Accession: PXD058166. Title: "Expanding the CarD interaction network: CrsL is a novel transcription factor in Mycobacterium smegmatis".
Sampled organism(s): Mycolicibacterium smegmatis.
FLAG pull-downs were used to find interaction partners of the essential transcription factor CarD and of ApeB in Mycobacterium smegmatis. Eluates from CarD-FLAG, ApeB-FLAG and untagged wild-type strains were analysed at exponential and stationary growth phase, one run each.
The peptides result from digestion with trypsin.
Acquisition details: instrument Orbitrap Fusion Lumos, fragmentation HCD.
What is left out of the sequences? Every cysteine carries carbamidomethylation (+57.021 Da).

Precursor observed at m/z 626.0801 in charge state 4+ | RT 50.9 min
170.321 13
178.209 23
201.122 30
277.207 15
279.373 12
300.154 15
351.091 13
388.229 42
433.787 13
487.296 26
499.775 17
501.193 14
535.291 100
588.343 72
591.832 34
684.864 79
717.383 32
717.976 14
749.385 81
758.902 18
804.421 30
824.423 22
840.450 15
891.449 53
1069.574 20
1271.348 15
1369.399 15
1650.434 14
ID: HRLVLTYDALADEISSETVVNR, very high
Precursor error: -0.3 ppm
Explained intensity: 74%
Precursor neutral mass: 2500.291 Da
Labelled peaks:
- int IS, 201.122
- int DAL, 300.154
- y3, 388.229
- y4, 487.296
- b8^2, 499.775
- b9^2, 535.291
- y5, 588.343
- b10^2, 591.832
- b12^2, 684.864
- y6, 717.383
- b13^2, 749.385
- y7, 804.421
- y8, 891.449
- b9, 1069.574